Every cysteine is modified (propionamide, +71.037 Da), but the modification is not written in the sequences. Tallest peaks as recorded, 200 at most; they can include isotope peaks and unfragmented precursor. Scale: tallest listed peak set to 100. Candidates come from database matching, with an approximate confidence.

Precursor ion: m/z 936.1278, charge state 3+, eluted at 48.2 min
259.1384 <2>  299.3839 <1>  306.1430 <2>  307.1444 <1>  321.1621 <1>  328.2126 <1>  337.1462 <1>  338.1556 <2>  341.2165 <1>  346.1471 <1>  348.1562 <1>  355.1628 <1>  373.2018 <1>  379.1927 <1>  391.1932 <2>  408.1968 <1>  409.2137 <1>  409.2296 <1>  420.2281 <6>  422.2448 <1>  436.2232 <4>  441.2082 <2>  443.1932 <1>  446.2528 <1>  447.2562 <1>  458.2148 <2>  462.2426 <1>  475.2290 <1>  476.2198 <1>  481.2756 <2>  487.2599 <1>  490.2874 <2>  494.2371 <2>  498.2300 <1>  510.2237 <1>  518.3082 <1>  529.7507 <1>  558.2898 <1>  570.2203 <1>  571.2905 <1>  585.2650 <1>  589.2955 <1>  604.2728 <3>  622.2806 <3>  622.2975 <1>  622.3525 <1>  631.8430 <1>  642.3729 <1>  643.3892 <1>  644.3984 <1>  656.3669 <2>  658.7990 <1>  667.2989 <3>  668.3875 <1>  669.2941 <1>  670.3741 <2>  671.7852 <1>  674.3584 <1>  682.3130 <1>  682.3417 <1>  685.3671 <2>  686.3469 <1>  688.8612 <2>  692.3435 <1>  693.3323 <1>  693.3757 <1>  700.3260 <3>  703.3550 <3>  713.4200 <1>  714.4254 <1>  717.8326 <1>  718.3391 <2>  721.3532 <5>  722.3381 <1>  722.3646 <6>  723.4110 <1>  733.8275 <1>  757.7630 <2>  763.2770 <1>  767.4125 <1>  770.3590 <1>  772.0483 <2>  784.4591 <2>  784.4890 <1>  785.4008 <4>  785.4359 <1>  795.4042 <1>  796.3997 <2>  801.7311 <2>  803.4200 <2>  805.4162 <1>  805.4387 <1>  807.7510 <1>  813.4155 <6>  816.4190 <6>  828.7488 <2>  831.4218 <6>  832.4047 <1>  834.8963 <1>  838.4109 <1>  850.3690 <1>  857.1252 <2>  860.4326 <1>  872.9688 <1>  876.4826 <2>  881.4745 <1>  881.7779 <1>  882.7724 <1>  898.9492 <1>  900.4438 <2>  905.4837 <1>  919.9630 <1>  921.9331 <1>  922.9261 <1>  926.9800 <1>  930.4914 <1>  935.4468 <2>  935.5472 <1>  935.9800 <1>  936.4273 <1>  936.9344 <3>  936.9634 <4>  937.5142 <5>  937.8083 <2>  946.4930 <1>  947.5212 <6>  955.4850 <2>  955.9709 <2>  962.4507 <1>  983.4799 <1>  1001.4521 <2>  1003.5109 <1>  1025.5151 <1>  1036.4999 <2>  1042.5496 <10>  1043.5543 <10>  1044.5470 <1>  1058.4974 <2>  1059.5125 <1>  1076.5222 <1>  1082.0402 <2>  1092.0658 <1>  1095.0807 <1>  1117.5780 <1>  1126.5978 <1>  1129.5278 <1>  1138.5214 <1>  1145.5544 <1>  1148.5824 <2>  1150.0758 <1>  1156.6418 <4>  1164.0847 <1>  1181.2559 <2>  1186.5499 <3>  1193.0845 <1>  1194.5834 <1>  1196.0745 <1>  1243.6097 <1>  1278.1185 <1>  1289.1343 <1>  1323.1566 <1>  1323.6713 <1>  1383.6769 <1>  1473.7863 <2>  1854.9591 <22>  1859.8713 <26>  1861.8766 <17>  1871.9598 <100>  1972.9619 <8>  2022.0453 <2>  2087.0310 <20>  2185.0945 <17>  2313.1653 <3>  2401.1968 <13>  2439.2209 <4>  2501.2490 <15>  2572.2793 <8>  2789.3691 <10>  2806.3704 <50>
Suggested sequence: YAATSQVLLPSKDVM[Oxidation]QGTDEHVVCK
Confidence in the match: 99%
Theoretical neutral mass: 2805.3677 Da | Intensity explained: 35% | Bond coverage: 15 of 24 | Species: Homo sapiens
Fragment annotation:
b3	306.1430
y2	321.1621
internal QVL	341.2165
y3	420.2281
b5-H2O	476.2198
y9 2+	529.7507
y10-NH3 2+	585.2650
b6-H2O	604.2728
b6	622.2806
y5	656.3669
y11 2+	667.2989
b7-H2O	703.3550
b7	721.3532
y6	785.4008
b8-H2O	816.4190
y24 3+	881.7779
y16-NH3 2+	921.9331
b9-NH3	930.4914
b9	947.5212
y8-H2O	983.4799
y9	1058.4974
y20-NH3 2+	1148.5824
y10	1186.5499
b23 2+	1243.6097
y23-NH3 2+	1278.1185
b14	1473.7863
y16	1859.8713
y17	1972.9619
y18-CH4SO	2022.0453
b20-CH4SO	2087.0310
y19	2185.0945
y20	2313.1653
y22	2501.2490
y23	2572.2793
p	2806.3704

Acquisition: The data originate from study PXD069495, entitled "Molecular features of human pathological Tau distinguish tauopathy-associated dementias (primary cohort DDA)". The biological material was derived from Homo sapiens. The sample: material: cerebral cortex; clinical group: Alzheimer disease; extract: sarkosyl-insoluble fraction. Peptides were produced with trypsin as the protease. Instrument = timsTOF Pro.